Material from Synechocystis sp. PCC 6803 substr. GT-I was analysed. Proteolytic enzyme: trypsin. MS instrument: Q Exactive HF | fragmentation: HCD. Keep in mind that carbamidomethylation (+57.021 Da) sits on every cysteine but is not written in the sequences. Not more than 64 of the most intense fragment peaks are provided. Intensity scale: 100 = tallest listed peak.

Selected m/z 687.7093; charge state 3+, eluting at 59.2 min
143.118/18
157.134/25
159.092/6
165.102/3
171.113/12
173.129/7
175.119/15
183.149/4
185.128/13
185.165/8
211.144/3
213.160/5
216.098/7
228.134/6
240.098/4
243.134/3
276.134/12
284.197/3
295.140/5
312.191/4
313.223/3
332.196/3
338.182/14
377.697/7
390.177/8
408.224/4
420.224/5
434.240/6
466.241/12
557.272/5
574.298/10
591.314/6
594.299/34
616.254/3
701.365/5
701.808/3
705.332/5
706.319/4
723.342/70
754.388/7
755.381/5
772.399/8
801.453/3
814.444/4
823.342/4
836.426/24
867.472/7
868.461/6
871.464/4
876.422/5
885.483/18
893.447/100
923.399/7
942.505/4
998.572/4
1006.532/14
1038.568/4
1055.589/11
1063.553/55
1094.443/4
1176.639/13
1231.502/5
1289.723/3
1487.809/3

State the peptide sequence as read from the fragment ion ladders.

The precursor, m/z 687.7093 with charge state 3+, has neutral mass 2060.106 Da.

y ladder, read from the C-terminal end, beginning with water plus a proton (19.018):
y1 175.119: +156.101 = R
y2 338.182: +163.063 = Y
y3 466.241: +128.059 = Q
y4 594.299: +128.058 = Q
y5 723.342: +129.043 = E
y6 836.426: +113.084 = L/I
y7 893.447: +57.021 = G
y8 1006.532: +113.085 = L/I
y9 1063.553: +57.021 = G
y10 1176.639: +113.086 = L/I
y11 1289.723: +113.084 = L/I
y13 1487.809: +198.086 = a gap consistent with P + T
Whole peptide (MH+) minus the last y ion: 573.30 = a stretch of undetermined residues

The b series goes from the N-terminus, and its starting value is a proton (1.007):
b2 185.128: +184.121 = a gap consistent with A + L/I
b3 332.196: +147.068 = F
b5 574.298: +242.102 = a gap consistent with N + Q
b7 772.399: +198.101 = a gap consistent with P + T
b8 885.483: +113.084 = L/I
b9 998.572: +113.089 = L/I
b10 1055.589: +57.017 = G

From these steps alone: <gap 184.121>F<gap 242.102><gap 198.101>LLGLGLEQQYR. Mass does not tell L from I, so L stands for either.

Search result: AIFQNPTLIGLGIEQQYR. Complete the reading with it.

184.121: AI, 184.121 by calculation
242.102: QN, 242.102 by calculation
198.101: PT, 198.100 by calculation
The whole peptide comes to 2060.105 Da, against 2060.106 measured.

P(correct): 99%
Assignments: 893.45 [y7]; 723.34 [y5]; 1063.55 [y9]; 594.30 [y4]; 157.13 [a2]; 836.43 [y6]; 885.48 [b8]; 143.12 [int IG-CO]; 175.12 [y1]; 1006.53 [y8]; 338.18 [y2]; 185.13 [b2]; 1176.64 [y10]; 276.13 [int FQ]; 466.24 [y3]; 171.11 [int IG]; 1055.59 [b10]; 574.30 [b5]; 772.40 [b7]; 390.18 [int FQN]; 867.47 [b8-H2O]; 754.39 [b7-H2O]; 228.13 [int GLG]; 868.46 [b8-NH3]; 705.33 [y5-H2O]; 557.27 [b5-NH3]; 876.42 [y7-NH3]; 1038.57 [b10-NH3]; 706.32 [y5-NH3]; 312.19 [int PTL]; 998.57 [b9]; 284.20 [int LIG]; 1487.81 [y13]; 1289.72 [y11]; 243.13 [int IE]; 332.20 [b3]